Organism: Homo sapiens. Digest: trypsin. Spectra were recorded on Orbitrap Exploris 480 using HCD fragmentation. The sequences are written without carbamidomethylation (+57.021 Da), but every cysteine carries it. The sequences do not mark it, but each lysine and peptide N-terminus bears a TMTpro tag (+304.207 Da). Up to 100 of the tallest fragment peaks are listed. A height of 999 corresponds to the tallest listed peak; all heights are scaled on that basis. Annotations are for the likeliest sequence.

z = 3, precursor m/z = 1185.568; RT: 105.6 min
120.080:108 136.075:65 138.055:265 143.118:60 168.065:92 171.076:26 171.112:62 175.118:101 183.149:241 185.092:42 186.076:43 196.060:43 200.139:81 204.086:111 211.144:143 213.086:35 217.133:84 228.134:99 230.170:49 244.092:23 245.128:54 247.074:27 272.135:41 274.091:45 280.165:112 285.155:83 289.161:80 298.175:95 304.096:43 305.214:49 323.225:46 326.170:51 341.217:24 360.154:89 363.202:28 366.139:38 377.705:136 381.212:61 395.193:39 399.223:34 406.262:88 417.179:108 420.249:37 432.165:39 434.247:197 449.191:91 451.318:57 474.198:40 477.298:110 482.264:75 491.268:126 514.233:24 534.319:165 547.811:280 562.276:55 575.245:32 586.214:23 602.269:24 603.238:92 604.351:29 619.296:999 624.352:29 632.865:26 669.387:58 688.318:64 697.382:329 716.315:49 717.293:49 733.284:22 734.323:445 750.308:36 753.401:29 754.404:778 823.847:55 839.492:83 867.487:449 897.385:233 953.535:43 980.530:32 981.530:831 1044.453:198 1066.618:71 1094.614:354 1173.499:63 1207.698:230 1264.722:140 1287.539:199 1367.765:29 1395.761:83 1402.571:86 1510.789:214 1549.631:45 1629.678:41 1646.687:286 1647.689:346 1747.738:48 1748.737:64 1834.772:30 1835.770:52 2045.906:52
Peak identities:
mz,ion
175.118,y1 +R
289.161,y2 +N
449.191,y3 +C
562.276,y4 +L
619.296,y5 +G
734.323,y6 +N(+0.98)
897.385,y7 +Y
1044.453,y8 +F
1173.499,y9 +E
1287.539,y10 +N
1402.571,y11 +D
1549.631,y12 +F
1646.687,y13 +P
823.847,y13++
1747.738,y14 +T
1834.772,y15 +S
406.262,b1 +T
477.298,b2 +A
534.319,b3 +G
697.382,b4 +Y
754.404,b5 +G
867.487,b6 +I
981.530,b7 +N
1094.614,b8 +I
1207.698,b9 +L
1264.722,b10 +G
1395.761,b11 +M
1510.789,b12 +D
272.135,y2-NH3
432.165,y3-NH3
602.269,y5-NH3
717.293,y6-NH3
669.387,a4
839.492,a6
953.535,a7
1066.618,a8
1367.765,a11
143.118,internal GI-CO
171.112,internal GI
183.149,internal PL-CO
185.092,internal DP-CO
200.139,internal IN-CO
211.144,internal PL
213.086,internal DP
217.133,internal PF-CO
228.134,internal IN
244.092,internal NE
245.128,internal PF
247.074,internal MD
280.165,internal PLS-H2O
285.155,internal GIN
298.175,internal PLS
304.096,internal GMD
326.170,internal DPL
341.217,internal INI
360.154,internal PFD
399.223,internal PLST
417.179,internal LGMD
474.198,internal PFDN
603.238,internal PFDNE
750.308,internal PFDNEF
120.080,Imm-F
136.075,Imm-Y
305.214,intact tag
1647.689,y13 iso1
1748.737,y14 iso1
1835.770,y15 iso1
Best candidate: TAGYGINILGMDPLSTPFDNEFYN(+0.98)GLCNR (99%)
Modifications: deamidation on N24 | Elemental formula: C151[13C]7H237N37[15N]2O50S2 | Monoisotopic mass: 3553.6818 Da | Bonds covered: 27 of 28 | Neutral mass: 3553.682 Da | Order not shown by the fragments: P13-L14